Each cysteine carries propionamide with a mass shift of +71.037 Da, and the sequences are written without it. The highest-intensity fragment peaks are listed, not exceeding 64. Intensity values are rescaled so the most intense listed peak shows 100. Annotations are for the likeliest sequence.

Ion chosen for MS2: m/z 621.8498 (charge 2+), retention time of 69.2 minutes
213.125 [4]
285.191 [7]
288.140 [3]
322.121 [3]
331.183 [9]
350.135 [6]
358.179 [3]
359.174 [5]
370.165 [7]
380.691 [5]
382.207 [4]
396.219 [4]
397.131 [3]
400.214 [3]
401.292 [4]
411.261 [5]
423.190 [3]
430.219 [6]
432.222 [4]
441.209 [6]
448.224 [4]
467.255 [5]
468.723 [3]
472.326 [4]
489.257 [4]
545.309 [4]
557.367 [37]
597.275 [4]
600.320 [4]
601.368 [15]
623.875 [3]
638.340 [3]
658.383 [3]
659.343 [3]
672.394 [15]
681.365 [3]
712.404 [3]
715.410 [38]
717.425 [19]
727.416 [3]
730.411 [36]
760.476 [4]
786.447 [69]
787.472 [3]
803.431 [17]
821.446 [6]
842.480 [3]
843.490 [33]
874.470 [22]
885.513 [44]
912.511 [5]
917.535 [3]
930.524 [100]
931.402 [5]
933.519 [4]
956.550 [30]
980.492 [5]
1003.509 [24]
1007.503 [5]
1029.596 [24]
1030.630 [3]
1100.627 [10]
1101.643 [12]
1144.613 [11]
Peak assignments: 401.292 y3 +LLR; 472.326 y4 +A; 601.368 y5 +E; 730.411 y6 +E; 843.490 y7 +L; 930.524 y8 +S; 1029.596 y9 +V; 1100.627 y10 +A; 400.214 b5; 712.404 y6-H2O; 912.511 y8-H2O; 382.207 b5-H2O
Candidates, best first: {"AAAVSLEEALLR": "90%"}
Mods: none; Molecular formula: C54H95N15O18; Theoretical neutral mass: 1241.6980 Da; Intensity explained: 32%; Cleavages seen: 8 of 11; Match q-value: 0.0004; Protein's organism: Homo sapiens

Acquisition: Sample source (organism): Homo sapiens. The sample: material: cerebral cortex; clinical group: chronic traumatic encephalopathy; extract: sarkosyl-insoluble fraction. Proteins were subjected to digestion with trypsin. The measurements were made on timsTOF Pro.